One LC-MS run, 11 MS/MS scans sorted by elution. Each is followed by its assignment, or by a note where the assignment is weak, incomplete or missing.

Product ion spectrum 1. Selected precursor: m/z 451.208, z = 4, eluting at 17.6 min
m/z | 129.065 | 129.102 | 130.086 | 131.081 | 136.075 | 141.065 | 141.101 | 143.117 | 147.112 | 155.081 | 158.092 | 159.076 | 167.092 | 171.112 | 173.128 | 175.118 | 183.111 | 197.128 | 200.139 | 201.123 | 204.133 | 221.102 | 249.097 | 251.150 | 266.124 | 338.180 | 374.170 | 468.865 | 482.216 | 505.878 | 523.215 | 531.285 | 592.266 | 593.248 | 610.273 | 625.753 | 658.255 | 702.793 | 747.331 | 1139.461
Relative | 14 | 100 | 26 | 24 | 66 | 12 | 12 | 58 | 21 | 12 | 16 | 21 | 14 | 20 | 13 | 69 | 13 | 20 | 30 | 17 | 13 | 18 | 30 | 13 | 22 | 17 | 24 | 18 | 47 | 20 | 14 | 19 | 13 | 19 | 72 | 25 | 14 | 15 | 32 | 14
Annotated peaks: no assignments
Peptide: unknown
Observed mass: 1800.803 Da

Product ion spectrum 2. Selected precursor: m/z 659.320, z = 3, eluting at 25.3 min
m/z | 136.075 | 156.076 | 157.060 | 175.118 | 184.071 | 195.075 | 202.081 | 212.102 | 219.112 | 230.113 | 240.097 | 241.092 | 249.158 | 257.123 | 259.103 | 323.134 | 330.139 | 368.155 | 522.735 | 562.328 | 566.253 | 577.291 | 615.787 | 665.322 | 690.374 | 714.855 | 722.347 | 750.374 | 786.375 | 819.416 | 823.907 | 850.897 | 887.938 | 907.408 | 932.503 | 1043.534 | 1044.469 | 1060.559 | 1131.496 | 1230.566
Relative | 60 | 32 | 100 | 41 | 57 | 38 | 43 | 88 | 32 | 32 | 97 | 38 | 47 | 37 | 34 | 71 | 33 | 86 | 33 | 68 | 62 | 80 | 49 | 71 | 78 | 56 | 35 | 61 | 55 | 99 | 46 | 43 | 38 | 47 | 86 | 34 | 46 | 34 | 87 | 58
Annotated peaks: 175.118 [y(1)], 562.328 [y(5)], 907.408 [y(8)], 1044.469 [y(9)], 522.735 [y(9)^2], 1131.496 [y(10)], 566.253 [y(10)^2], 1230.566 [y(11)], 615.787 [y(11)^2], 665.322 [y(12)^2], 714.855 [y(13)^2], 750.374 [y(14)^2], 823.907 [y(15)^2], 887.938 [y(17)^2], 202.081 [b(2)], 259.103 [b(3)], 330.139 [b(4)], 850.897 [b(17)^2], 184.071 [b(2)-H2O], 241.092 [b(3)-H2O], 219.112 [internal AF]
Peptide: [+57.0215]-GSGAFAVVVSHDDDKGTTR 0.70 / something else 0.30
Observed mass: 1974.938 Da

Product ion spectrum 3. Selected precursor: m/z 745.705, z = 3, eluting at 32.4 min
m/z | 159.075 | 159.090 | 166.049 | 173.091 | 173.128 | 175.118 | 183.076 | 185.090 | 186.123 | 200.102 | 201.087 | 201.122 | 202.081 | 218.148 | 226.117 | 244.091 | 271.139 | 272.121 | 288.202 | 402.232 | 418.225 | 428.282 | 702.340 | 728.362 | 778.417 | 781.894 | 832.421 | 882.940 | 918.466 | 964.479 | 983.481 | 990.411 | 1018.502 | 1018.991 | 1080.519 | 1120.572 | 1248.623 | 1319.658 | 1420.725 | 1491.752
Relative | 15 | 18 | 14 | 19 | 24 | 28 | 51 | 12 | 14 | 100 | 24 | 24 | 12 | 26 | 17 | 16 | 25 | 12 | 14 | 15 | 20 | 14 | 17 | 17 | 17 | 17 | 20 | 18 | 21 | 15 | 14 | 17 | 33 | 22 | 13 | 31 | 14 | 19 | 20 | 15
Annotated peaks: 218.148 [y(2)], 778.417 [y(6)], 964.479 [y(8)], 1120.572 [y(10)], 1248.623 [y(11)], 1319.658 [y(12)], 1420.725 [y(13)], 1491.752 [y(14)], 781.894 [y(15)^2], 832.421 [y(16)^2], 882.940 [y(17)^2], 918.466 [y(18)^2], 1018.502 [y(20)^2], 200.102 [b(2)], 271.139 [b(3)], 201.122 [y(2)-NH3], 702.340 [y(13)-NH3^2], 183.076 [b(2)-NH3], 173.091 [internal AT], 201.087 [internal AE], 272.121 [internal AEA]
Peptide: AQAEATTAATAQGVADRE[+57.0215]AFAK 0.65 / something else 0.35
Observed mass: 2234.093 Da

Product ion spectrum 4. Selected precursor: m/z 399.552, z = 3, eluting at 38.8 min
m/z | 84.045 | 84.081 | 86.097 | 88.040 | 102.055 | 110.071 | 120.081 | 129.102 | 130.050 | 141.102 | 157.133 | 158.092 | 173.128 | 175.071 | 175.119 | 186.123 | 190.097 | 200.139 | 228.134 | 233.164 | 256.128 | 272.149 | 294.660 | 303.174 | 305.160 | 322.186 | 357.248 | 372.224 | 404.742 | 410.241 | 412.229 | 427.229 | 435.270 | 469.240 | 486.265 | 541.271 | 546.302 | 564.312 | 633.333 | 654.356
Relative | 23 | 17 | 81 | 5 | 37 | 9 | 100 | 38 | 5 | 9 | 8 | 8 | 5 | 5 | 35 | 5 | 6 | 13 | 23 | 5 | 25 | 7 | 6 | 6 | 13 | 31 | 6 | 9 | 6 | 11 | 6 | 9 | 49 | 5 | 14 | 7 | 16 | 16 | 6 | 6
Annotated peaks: 175.119 [y(1)], 322.186 [y(2)], 435.270 [y(3)], 564.312 [y(4)], 372.224 [b(3)], 486.265 [b(4)], 633.333 [b(5)], 158.092 [y(1)-NH3], 305.160 [y(2)-NH3], 546.302 [y(4)-H2O], 256.128 [b(2)-NH3], 469.240 [b(4)-NH3], 84.045 [immonium E-H2O], 84.081 [immonium K-NH3], 86.097 [immonium L/I], 102.055 [immonium E], 120.081 [immonium F]
Peptide: [+57.0215]-SKVNFEIFR 0.70 / something else 0.30
Observed mass: 1195.634 Da

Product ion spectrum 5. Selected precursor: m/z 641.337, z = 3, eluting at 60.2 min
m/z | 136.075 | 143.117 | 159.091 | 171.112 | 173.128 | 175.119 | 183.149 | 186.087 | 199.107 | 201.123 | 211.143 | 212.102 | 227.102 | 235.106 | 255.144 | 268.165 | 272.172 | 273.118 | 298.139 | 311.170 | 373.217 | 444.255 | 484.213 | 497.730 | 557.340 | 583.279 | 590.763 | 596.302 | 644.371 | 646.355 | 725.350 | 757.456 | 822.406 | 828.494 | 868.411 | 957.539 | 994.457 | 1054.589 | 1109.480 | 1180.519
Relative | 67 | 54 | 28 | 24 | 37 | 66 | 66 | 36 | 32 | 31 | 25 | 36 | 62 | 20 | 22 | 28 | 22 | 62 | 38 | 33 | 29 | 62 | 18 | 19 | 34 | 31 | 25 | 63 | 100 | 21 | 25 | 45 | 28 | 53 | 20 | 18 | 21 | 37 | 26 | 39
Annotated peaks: 175.119 [y(1)], 272.172 [y(2)], 373.217 [y(3)], 444.255 [y(4)], 557.340 [y(5)], 644.371 [y(6)], 757.456 [y(7)], 828.494 [y(8)], 957.539 [y(9)], 1054.589 [y(10)], 273.118 [b(2)], 484.213 [b(4)], 583.279 [b(5)], 868.411 [b(8)], 255.144 [y(2)-NH3], 143.117 [internal GL-CO], 171.112 [internal GL], 173.128 [internal LS-CO], 199.107 [internal TP], 201.123 [internal LS], 212.102 [internal NP], 227.102 [internal PE], 298.139 [internal PEA], 311.170 [internal PNV], 596.302 [internal PNVGLD]
Peptide: [+57.0215]-TNPNVGLDPEALSLATPR 0.70 / something else 0.30
Observed mass: 1920.989 Da

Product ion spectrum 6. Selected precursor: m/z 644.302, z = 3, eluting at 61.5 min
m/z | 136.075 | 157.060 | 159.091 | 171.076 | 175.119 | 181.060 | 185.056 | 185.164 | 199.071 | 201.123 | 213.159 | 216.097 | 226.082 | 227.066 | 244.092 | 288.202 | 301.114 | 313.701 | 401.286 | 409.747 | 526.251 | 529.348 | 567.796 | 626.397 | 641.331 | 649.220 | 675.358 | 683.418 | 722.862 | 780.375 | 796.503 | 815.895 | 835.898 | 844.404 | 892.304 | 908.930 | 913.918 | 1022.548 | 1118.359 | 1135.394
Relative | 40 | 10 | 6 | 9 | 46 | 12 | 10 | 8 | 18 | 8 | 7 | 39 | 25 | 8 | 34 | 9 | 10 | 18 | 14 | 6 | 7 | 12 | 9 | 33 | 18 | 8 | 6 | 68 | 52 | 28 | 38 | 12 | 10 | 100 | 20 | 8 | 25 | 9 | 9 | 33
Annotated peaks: no assignments
Peptide: no reliable match
Observed mass: 1929.884 Da

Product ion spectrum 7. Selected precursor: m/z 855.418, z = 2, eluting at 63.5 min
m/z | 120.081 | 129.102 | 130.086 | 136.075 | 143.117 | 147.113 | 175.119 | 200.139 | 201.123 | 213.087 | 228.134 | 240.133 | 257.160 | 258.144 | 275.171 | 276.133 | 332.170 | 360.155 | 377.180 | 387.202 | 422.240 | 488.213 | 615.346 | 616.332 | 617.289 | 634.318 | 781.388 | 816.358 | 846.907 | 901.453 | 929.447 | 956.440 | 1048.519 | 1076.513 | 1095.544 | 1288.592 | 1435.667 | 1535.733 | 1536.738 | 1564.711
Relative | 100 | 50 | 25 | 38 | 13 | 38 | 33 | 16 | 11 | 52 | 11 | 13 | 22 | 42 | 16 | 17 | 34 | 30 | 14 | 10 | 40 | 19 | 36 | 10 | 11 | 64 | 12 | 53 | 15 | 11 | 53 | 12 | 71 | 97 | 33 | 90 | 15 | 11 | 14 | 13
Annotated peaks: 147.113 [y(1)], 275.171 [y(2)], 422.240 [y(3)], 634.318 [y(5)], 781.388 [y(6)], 332.170 [b(2)], 816.358 [b(8)], 929.447 [b(9)], 1076.513 [b(10)], 1288.592 [b(12)], 1435.667 [b(13)], 129.102 [y(1)-H2O], 130.086 [y(1)-NH3], 257.160 [y(2)-H2O], 258.144 [y(2)-NH3], 617.289 [y(5)-NH3], 901.453 [a(9)], 1048.519 [a(10)], 846.907 [prec-NH3^2], 213.087 [internal PD], 276.133 [internal FQ], 360.155 [internal FPD], 488.213 [internal PDFQ], 120.081 [immonium F]
Peptide: [+27.9949]-FRPSGGGELFPDFQK 0.80 / something else 0.20
Observed mass: 1708.821 Da

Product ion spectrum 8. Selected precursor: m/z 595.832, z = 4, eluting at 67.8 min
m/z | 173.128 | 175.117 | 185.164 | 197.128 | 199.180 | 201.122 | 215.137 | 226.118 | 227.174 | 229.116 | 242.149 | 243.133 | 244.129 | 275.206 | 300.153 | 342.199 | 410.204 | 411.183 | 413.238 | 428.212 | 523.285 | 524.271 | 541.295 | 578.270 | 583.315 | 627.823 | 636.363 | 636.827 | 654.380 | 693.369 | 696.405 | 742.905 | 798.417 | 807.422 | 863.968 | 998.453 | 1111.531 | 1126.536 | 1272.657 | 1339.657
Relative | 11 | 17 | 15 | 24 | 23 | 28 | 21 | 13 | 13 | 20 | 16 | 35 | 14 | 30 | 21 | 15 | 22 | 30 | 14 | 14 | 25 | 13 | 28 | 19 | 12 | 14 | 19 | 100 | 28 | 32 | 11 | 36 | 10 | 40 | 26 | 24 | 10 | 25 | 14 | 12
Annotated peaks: 275.206 [y(2)], 1272.657 [y(10)], 636.827 [y(10)^2], 693.369 [y(11)^2], 742.905 [y(12)^2], 807.422 [y(13)^2], 863.968 [y(14)^2], 242.149 [b(2)], 428.212 [b(4)], 541.295 [b(5)], 654.380 [b(6)], 244.129 [y(4)-H2O^2], 627.823 [y(10)-H2O^2], 798.417 [y(13)-H2O^2], 410.204 [b(4)-H2O], 411.183 [b(4)-NH3], 523.285 [b(5)-H2O], 524.271 [b(5)-NH3], 636.363 [b(6)-H2O], 199.180 [internal LI-CO], 201.122 [internal DL-CO], 215.137 [internal IE-CO], 227.174 [internal LI], 229.116 [internal DL], 243.133 [internal IE], 300.153 [internal LAD], 342.199 [internal DLI], 413.238 [internal LADL]
Peptide: QLADLIIEVLPTRLD[+57.0215]QDDKK 0.15 / QLADLIIEVLPTRLDQD[+57.0215]DKK 0.15 / QLADLIIEVLPTRLDQDD[+57.0215]KK 0.10 / something else 0.60
Observed mass: 2379.299 Da

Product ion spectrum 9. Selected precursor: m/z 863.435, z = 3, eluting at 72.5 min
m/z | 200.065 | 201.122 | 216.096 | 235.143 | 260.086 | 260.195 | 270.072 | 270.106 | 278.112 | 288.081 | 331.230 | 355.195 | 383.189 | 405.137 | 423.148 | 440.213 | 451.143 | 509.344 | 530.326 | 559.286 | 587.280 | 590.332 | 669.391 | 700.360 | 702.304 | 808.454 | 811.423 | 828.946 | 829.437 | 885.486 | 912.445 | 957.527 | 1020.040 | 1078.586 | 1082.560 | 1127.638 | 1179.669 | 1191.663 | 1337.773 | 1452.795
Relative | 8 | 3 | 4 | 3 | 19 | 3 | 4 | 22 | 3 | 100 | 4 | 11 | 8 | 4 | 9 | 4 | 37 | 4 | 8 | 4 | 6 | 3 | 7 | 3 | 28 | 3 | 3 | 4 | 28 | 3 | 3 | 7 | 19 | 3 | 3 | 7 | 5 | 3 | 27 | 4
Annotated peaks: 260.195 [y(2)], 331.230 [y(3)], 530.326 [y(5)], 829.437 [y(8)], 957.527 [y(9)], 1127.638 [y(11)], 1337.773 [y(13)], 669.391 [y(13)^2], 1452.795 [y(14)], 828.946 [y(16)^2], 885.486 [y(17)^2], 1020.040 [y(20)^2], 288.081 [b(2)], 451.143 [b(3)], 811.423 [y(8)-H2O], 270.072 [b(2)-H2O], 260.086 [a(2)], 423.148 [a(3)], 270.106 [internal PGD], 383.189 [internal PGDI], 440.213 [internal PGDIG], 509.344 [internal PLGLK], 587.280 [internal PGDIGF]
Peptide: [+57.0215]-DDYVPGDIGFDPLGLKPSDAQALK 0.60 / DD[+57.0215]YVPGDIGFDPLGLKPSDAQALK 0.05 / D[+57.0215]DYVPGDIGFDPLGLKPSDAQALK 0.05 / something else 0.30
Observed mass: 2587.283 Da

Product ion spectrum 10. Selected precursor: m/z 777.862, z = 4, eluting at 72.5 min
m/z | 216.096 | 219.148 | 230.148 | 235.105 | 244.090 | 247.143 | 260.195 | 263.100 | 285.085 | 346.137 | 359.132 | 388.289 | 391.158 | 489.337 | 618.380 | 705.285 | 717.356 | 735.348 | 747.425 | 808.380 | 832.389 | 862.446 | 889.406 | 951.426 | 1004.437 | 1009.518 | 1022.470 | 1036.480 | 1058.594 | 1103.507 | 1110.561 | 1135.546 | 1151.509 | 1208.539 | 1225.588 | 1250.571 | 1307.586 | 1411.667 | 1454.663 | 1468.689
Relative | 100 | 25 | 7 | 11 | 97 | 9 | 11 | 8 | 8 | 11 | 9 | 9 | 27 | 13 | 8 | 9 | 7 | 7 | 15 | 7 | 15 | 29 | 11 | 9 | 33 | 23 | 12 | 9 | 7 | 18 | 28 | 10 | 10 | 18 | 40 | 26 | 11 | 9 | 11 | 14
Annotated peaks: 260.195 [y(2)], 388.289 [y(3)], 489.337 [y(4)], 618.380 [y(5)], 747.425 [y(6)], 862.446 [y(7)], 1009.518 [y(8)], 1110.561 [y(9)], 1225.588 [y(10)], 1411.667 [y(11)], 1468.689 [y(12)], 808.380 [y(13)^2], 244.090 [b(2)], 391.158 [b(3)], 216.096 [a(2)], 219.148 [internal FV-CO], 230.148 [internal TK], 235.105 [internal DF-CO], 247.143 [internal FV], 263.100 [internal DF], 359.132 [internal GWD]
Peptide: [+57.0215]-GEFVGDFRNDAIDFGWDTFDEETKLK 0.65 / GE[+57.0215]FVGDFRNDAIDFGWDTFDEETKLK 0.05 / something else 0.30
Observed mass: 3107.419 Da

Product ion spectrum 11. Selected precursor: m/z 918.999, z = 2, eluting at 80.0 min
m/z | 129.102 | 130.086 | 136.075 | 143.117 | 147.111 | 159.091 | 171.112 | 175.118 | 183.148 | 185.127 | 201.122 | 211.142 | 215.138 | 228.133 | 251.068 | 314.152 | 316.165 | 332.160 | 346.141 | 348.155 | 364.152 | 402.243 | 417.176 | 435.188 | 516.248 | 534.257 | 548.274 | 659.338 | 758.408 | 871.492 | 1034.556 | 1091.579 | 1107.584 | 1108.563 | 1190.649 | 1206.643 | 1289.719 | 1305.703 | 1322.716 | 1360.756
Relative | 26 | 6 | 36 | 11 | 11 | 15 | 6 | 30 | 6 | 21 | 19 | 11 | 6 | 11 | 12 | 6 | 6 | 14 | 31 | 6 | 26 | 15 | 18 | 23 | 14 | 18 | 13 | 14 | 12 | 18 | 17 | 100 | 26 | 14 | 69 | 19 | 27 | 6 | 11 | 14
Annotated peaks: 175.118 [y(1)], 402.243 [y(4)], 659.338 [y(6)], 758.408 [y(7)], 871.492 [y(8)], 1034.556 [y(9)], 1091.579 [y(10)], 1190.649 [y(11)], 1289.719 [y(12)], 1360.756 [y(13)], 201.122 [b(2)], 364.152 [b(3)], 548.274 [b(5)], 346.141 [b(3)-H2O], 143.117 [internal AV-CO], 171.112 [internal AV], 185.127 [internal LA], 228.133 [internal VQ], 251.068 [internal SM[+31.9898]], 348.155 [internal M[+31.9898]LA], 435.188 [internal SM[+31.9898]LA], 136.075 [immonium Y]
Peptide: ISM[+31.9898]LAVVGYLVQEAGVR 0.90
PTMs: dioxidation on M3; Formula: C81H137N21O25S; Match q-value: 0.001; Observed mass: 1835.983 Da

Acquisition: The specimen is from Phaeodactylum tricornutum. Cells grown in Mf medium, then 3 days iron-deficient ± 1 µM Ga(III)-DFCH; sonication with digitonin, acetone precipitation, trypsin digestion, ZipTip desalting; nanoLC C18 50 cm, 2 h gradient, Q Exactive Plus, HCD Top20 DDA. Experimental condition: material: cells. Protease for the digest: trypsin. Acquisition instrument: Q Exactive Plus.